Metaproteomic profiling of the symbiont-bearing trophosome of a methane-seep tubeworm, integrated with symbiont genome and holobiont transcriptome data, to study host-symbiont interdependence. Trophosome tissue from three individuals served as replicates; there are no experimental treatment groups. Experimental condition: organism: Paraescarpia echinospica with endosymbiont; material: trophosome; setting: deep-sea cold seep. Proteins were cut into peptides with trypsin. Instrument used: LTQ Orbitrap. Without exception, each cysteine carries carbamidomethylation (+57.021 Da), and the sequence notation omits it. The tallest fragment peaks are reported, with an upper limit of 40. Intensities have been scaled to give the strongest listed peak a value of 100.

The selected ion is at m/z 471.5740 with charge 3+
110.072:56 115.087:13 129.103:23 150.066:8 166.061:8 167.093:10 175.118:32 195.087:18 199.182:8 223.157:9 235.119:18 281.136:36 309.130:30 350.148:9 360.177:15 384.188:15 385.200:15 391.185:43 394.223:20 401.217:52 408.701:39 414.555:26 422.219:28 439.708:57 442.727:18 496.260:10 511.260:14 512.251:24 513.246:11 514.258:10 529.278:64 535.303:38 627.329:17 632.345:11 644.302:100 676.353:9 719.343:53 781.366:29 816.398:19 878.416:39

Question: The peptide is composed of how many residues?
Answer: 13 amino acid residues.

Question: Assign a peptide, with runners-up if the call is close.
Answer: GGGHILPHDQPER - near certain

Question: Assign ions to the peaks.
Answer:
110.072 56 H immonium
115.087 13 ?
129.103 23 ?
150.066 8 ?
166.061 8 ?
167.093 10 internal GH-CO
175.118 32 y1
195.087 18 internal GH
199.182 8 ?
223.157 9 ?
235.119 18 internal PH
281.136 36 a4
309.130 30 b4
350.148 9 internal PHD
360.177 15 ?
384.188 15 y3-NH3
385.200 15 ?
391.185 43 y6²⁺
394.223 20 a5
401.217 52 y3
408.701 39 ?
414.555 26 y10³⁺
422.219 28 b5
439.708 57 y7²⁺
442.727 18 b9²⁺
496.260 10 y8²⁺
511.260 14 y4-H2O
512.251 24 y4-NH3
513.246 11 ?
514.258 10 ?
529.278 64 y4
535.303 38 b6
627.329 17 ?
632.345 11 b7
644.302 100 y5
676.353 9 ?
719.343 53 ?
781.366 29 y6
816.398 19 ?
878.416 39 y7